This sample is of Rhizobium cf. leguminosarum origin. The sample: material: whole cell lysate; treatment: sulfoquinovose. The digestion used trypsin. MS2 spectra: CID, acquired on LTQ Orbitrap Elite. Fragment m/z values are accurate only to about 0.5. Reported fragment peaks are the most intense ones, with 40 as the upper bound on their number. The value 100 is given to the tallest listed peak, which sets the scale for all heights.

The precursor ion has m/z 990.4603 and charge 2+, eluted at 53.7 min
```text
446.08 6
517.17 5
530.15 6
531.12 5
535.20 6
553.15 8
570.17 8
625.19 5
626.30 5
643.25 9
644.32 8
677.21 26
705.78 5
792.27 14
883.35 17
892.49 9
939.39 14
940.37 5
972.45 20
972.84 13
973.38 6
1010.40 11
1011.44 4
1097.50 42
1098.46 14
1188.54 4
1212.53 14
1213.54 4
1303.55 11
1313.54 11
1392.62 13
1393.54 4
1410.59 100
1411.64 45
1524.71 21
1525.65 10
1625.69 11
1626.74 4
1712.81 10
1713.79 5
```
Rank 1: PVASTNPTDSAFDC(+57.02)AGITR - confident, 99%
Calculated monoisotopic mass: 1978.9055 Da; Mass error: +0.3 ppm; Explained intensity: 84%; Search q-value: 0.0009; Source protein: Lipoprotein (HLI17_01525, A0A7Y2R098); Position in protein: 39-57; Order not fixed by the main ion series: P1-V2, G16-R19
Annotated peaks: y4 at 446.08, y5 at 517.17, y6 at 677.21, y7 at 792.27, y8 at 939.39, y9 at 1010.40, y10 at 1097.50, y11 at 1212.53, y12 at 1313.54, y13 at 1410.59, y13^2 at 705.78, y14 at 1524.71, y15 at 1625.69, y16 at 1712.81, y17^2 at 892.49, b6 at 570.17, b9 at 883.35, b12 at 1188.54, b13 at 1303.55, y13-H2O at 1392.62, b6-NH3 at 553.15, y8 M+1 at 940.37, y9 M+1 at 1011.44, y10 M+1 at 1098.46, y11 M+1 at 1213.54, y13 M+1 at 1411.64, y14 M+1 at 1525.65, y15 M+1 at 1626.74, y16 M+1 at 1713.79